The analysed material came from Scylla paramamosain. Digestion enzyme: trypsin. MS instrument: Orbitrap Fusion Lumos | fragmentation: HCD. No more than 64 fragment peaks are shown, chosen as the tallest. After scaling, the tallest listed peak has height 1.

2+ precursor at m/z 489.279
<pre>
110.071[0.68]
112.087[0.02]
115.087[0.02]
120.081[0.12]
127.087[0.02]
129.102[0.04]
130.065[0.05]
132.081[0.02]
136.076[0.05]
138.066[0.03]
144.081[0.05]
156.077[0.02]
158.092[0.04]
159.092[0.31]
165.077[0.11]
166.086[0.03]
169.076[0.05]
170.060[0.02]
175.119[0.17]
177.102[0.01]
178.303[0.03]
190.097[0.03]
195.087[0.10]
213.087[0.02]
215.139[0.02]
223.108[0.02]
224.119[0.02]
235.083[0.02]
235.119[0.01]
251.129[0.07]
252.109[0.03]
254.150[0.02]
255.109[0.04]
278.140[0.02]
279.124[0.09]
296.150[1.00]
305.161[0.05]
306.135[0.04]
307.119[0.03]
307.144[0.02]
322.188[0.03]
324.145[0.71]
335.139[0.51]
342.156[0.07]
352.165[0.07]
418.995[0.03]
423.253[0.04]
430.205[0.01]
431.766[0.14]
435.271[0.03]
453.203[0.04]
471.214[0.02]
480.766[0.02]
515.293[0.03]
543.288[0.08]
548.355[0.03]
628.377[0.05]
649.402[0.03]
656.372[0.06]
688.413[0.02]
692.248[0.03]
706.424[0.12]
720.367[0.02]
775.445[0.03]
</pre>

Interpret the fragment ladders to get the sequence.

The precursor has m/z 489.279 and charge 2+, which gives a neutral mass of 976.543 Da.

Here is the y series, read from the C-terminus and starting from water plus a proton (19.018):
y1 175.119: +156.101 = R
y2 322.188: +147.069 = F
y3 435.271: +113.083 = L/I
y4 548.355: +113.084 = L/I
y5 649.402: +101.047 = T
y6 706.424: +57.022 = G
Last y ion to whole peptide (MH+): 271.13 = maybe D + R; order not shown

Reading the b ions from the N-terminus, with a proton (1.007) as the start:
b 430.205: +429.198 = an unassigned stretch
b 543.288: +113.083 = L/I
b 656.372: +113.084 = L/I
MH+ minus water minus the last b ion: 303.17 = maybe F + R; order not shown

So far the sequence reads {271.13}GTLLFR, with masses in place of the unread parts. I and L are not distinguished.

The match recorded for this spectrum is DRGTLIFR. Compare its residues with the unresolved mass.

DR accounts for the 271.13 gap (calc. 271.128).
The whole peptide comes to 976.545 Da, against 976.543 measured.

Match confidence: 0.99
Marked peaks: 112.087 -> immonium R-NH3, 120.081 -> immonium F, 158.092 -> y1-NH3, 175.119 -> y1, 255.109 -> b2-NH3, 305.161 -> y2-NH3, 322.188 -> y2, 423.253 -> y7-NH3²⁺, 430.205 -> b4, 431.766 -> y7²⁺, 435.271 -> y3, 480.766 -> precursor-NH3²⁺, 515.293 -> a5, 543.288 -> b5, 548.355 -> y4, 628.377 -> a6, 649.402 -> y5, 656.372 -> b6, 688.413 -> y6-H2O, 706.424 -> y6